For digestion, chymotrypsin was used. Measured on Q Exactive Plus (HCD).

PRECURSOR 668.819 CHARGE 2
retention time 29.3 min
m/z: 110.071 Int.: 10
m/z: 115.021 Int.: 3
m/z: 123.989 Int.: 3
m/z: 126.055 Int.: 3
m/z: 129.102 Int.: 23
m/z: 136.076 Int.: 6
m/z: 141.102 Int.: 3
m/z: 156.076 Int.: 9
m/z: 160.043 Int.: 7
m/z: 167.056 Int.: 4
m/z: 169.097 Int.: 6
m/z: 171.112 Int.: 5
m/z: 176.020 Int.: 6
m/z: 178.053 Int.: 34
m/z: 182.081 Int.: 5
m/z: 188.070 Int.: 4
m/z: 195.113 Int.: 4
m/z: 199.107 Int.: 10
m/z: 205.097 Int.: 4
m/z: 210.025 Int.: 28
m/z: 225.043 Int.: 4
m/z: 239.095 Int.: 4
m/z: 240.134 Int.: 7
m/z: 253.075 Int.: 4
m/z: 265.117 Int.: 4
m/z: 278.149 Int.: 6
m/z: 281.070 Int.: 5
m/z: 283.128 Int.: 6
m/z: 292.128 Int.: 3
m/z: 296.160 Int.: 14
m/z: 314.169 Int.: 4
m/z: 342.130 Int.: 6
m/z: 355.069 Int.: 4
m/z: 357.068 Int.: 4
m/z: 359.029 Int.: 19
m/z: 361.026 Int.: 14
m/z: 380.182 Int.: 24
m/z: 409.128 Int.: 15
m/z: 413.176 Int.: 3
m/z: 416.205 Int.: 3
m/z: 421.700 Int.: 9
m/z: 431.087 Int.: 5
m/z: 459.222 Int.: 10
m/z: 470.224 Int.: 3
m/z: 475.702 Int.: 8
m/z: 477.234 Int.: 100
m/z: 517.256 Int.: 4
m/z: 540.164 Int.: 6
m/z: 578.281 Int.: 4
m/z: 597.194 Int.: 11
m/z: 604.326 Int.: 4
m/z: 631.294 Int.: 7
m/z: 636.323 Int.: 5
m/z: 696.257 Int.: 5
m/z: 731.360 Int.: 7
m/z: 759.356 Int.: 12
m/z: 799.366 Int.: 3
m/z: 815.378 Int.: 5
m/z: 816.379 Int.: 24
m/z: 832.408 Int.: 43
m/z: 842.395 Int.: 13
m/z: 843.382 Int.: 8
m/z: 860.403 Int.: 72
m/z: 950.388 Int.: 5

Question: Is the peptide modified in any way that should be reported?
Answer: Nope.

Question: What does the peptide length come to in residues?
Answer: A total of 11 residues.

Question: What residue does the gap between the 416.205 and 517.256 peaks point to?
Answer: Gap: 101.051 | Match: threonine (T) | Residue mass: 101.048

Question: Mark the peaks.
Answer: 182.081 -> y1, 283.128 -> y2, 380.182 -> y3, 477.234 -> y4, 578.281 -> y5, 416.205 -> b3, 517.256 -> b4, 631.294 -> b5, 759.356 -> b6, 860.403 -> b7, 265.117 -> y2-H2O, 459.222 -> y4-H2O, 842.395 -> b7-H2O, 843.382 -> b7-NH3, 421.700 -> b7-H2O²⁺, 470.224 -> b8-H2O²⁺, 731.360 -> a6, 832.408 -> a7, 171.112 -> int TP-CO, 195.113 -> int PP, 199.107 -> int TP, 278.149 -> int TPP-H2O, 296.160 -> int TPP, 136.076 -> imm. Y

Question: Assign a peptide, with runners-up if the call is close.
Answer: RMQTNQTPPTY
Reliability: 99%

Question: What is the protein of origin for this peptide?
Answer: V-type proton ATPase 116 kDa subunit a 1 (ATP6V0A1, Q93050), residues 354 to 364.

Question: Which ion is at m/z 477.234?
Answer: Ion: y4. m/z: 477.234. Corresponds to the last 4 residues (PPTY), charge 1+.

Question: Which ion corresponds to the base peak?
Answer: The signal at m/z 477.234 corresponds to y4, namely the last 4 residues (PPTY), charge 1+.